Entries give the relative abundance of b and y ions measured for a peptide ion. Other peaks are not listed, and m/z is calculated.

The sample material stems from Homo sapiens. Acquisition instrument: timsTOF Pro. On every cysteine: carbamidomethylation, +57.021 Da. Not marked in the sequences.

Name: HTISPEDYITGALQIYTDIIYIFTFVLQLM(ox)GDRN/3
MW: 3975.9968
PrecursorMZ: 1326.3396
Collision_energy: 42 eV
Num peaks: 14
289.162 90 y2
461.210 70 y4
608.246 70 y5
721.330 100 y6
785.408 7 y13^2
849.388 57 y7
962.472 58 y8
1061.541 47 y9
1123.073 60 b20^2
1157.547 49 b10
1208.609 49 y10
1261.147 48 b22^2
1285.606 69 b12
1508.273 81 b26^2

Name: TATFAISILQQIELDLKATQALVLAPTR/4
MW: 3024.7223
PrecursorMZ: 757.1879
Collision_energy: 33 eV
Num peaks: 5
373.219 100 y3
444.257 67 y4
492.245 40 b5
557.341 54 y5
692.361 37 b7

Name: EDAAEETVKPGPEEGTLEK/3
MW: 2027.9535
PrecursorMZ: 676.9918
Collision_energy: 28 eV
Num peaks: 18
316.114 61 b3
387.151 65 b4
516.194 54 b5
528.764 46 y10^2
547.309 36 y5
592.812 38 y11^2
642.346 98 y12^2
645.236 56 b6
677.312 73 b13^2
692.870 83 y13^2
757.391 67 y14^2
821.912 100 y15^2
845.352 38 b8
857.431 30 y16^2
892.949 40 y17^2
902.447 32 y8
950.463 31 y18^2
1056.521 29 y10

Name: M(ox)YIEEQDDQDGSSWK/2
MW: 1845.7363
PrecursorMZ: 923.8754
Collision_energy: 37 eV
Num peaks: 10
311.106 99 b2
420.224 62 y3
424.190 100 b3
553.233 73 b4
564.278 53 y5
682.275 24 b5
807.363 58 y7
925.361 95 b7
1165.476 8 y10
1294.518 21 y11